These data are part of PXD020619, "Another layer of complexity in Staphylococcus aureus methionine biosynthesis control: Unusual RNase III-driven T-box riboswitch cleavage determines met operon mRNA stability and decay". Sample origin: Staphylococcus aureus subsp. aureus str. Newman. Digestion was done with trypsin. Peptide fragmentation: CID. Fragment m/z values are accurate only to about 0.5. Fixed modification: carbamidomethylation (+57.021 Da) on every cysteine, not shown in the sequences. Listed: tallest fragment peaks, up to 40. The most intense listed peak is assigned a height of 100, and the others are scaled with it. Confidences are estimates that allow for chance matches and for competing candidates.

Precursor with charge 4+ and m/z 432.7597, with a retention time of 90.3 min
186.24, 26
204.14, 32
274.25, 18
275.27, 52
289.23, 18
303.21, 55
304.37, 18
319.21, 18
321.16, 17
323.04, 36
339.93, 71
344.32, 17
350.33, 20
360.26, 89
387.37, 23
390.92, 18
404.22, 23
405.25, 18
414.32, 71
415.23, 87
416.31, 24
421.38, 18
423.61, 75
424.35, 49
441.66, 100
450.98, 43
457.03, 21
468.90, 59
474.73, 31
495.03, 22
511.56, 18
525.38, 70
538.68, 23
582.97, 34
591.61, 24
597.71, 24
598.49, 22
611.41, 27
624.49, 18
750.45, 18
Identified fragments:
b8^3 275.27
y2 289.23
y3 360.26
b9^2 468.90
b10^2 525.38
b11^2 582.97
b12^2 611.41
Possible sequences:
1. AKKPTALIILDGFANR - confident
Theoretical neutral mass: 1727.0094 Da; Share of listed intensity explained: 24%; Cleavages seen: 7 of 15; Protein: 2,3-bisphosphoglycerate-independent phosphoglycerate mutase (gpmI, P64269); Species: Staphylococcus aureus; Observed mass: 1727.010 Da; Order taken from the database: A1-I8, N15-R16